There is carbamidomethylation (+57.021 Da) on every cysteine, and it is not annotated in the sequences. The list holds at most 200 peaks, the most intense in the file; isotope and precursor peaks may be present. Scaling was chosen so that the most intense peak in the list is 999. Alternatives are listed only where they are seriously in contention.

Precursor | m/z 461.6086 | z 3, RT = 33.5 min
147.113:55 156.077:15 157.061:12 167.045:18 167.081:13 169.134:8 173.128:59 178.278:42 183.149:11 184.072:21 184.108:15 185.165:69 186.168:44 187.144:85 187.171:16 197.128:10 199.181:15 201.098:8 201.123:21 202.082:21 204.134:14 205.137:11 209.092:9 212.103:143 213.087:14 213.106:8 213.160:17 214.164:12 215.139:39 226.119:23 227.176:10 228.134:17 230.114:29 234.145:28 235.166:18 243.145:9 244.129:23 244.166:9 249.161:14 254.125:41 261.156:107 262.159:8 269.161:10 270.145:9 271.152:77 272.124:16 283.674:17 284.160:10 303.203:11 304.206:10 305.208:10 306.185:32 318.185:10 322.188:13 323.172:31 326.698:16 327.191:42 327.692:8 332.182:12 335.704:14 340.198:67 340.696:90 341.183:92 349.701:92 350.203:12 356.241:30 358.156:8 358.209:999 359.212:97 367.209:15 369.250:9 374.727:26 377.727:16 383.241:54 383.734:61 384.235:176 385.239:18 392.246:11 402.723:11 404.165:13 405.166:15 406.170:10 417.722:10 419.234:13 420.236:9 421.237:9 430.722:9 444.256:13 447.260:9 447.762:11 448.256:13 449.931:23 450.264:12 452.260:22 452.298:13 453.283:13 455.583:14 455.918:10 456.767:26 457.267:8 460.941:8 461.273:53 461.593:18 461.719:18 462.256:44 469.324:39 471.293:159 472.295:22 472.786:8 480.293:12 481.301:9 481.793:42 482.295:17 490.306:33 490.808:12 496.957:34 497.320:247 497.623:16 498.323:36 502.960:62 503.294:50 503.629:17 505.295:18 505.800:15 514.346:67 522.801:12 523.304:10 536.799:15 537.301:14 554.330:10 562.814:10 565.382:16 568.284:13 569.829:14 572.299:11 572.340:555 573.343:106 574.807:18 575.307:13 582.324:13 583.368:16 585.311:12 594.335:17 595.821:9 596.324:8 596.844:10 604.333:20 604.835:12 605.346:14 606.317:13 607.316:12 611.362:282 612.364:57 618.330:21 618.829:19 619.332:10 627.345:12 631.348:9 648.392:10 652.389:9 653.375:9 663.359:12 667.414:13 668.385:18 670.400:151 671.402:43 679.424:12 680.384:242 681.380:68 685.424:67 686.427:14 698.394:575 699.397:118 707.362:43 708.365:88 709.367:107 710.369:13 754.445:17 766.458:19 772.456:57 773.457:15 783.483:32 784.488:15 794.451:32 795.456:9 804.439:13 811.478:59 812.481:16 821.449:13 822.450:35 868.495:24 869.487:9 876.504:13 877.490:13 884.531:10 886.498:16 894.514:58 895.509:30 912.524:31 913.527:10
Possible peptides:
1. NRILNSLTLPNK (confidence 99%)
Mods: none
Molecular formula: C60H107N19O18
Theoretical neutral mass: 1381.8041 Da
Precursor error: -0.1 ppm
Share of listed intensity explained: 70%
Organism: Homo sapiens
Peak assignments: y1 = 147.113, internal SL-CO = 173.128, internal NS-H2O = 184.072, b3-NH3++ = 184.108, internal LT-CO = 187.144, internal LT-H2O = 197.128, internal IL-CO = 199.181, internal SL = 201.123, internal NS = 202.082, internal PN = 212.103, internal PN 13C = 213.106, internal LT = 215.139, internal IL = 227.176, internal LN = 228.134, y2-H2O = 243.145, y2-NH3 = 244.129, b4++ = 249.161, b2-NH3 = 254.125, y2 = 261.156, y2 13C = 262.159, b2 = 271.152, b5++ = 306.185, y3-H2O = 340.198, b6-H2O++ = 340.696, y3-NH3 = 341.183, b6++ = 349.701, b6++ 13C = 350.203, a3 = 356.241, y3 = 358.209, y3 13C = 359.212, b3-NH3 = 367.209, y7-H2O++ = 377.727, b3 = 384.235, b3 13C = 385.239, b8-H2O++ = 447.762, b8-NH3++ = 448.256, y4-H2O = 453.283, b8++ = 456.767, b8++ 13C = 457.267, a4 = 469.324, y4 = 471.293, y4 13C = 472.295, b4-NH3 = 480.293, b4 = 497.320, b4 13C = 498.323, y5-H2O = 554.330, y5 = 572.340, y5 13C = 573.343, a5 = 583.368, b5-NH3 = 594.335, b5 = 611.362, b5 13C = 612.364, y6-H2O = 667.414, a6 = 670.400, a6 13C = 671.402, b6-H2O = 680.384, y6 = 685.424, y6 13C = 686.427, b6 = 698.394, b6 13C = 699.397, y7-H2O = 754.445, y7 = 772.456, y7 13C = 773.457, a7 = 783.483, a7 13C = 784.488, b7-NH3 = 794.451, b7-NH3 13C = 795.456, b7 = 811.478, b7 13C = 812.481, y8-H2O = 868.495, a8 = 884.531, y8 = 886.498, b8-H2O = 894.514, b8 = 912.524, b8 13C = 913.527

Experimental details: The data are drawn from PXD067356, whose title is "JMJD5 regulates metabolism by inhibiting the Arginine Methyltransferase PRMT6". Organisms in this study: Homo sapiens and Mus musculus. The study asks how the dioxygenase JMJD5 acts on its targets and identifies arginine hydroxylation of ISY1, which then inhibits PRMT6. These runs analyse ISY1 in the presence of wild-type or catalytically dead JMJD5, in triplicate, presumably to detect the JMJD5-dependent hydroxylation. Digestion of the proteins employed trypsin. The fragmentation method was HCD, and the measurements were made on Orbitrap Fusion Lumos.